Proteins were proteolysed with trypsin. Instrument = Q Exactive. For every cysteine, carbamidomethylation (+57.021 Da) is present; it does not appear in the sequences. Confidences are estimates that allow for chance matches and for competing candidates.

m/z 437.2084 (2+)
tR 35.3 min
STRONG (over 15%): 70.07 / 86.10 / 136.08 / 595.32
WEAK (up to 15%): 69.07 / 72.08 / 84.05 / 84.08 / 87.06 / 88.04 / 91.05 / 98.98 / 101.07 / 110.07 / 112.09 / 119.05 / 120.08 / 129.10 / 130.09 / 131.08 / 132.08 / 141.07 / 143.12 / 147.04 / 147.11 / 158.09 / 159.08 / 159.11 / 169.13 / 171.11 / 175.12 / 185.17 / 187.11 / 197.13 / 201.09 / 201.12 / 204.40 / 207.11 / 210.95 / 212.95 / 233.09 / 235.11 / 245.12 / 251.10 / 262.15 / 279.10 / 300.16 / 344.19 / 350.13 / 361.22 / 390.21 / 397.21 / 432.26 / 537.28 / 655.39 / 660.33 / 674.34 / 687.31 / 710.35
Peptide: YDYAVSR
Posterior probability: 99%
Modified residues: none
Formula: C39H56N10O13
Precursor error: -0.7 ppm
Bond coverage: 6 of 6
Observed mass: 872.402 Da
Stretches of unproven order: none
Labelled peaks:
72.08  V immonium
88.04  D immonium
112.09  R-NH3 immonium
136.08  Y immonium
143.12  internal-AV-CO
158.09  y1-NH3
159.11  internal-VS-CO
171.11  internal-AV
175.12  y1
187.11  internal-VS
207.11  internal-YA-CO
235.11  internal-YA
245.12  y2-NH3
251.10  a2
262.15  y2
279.10  b2
344.19  y3-NH3
350.13  internal-DYA
361.22  y3
432.26  y4
595.32  y5
710.35  y6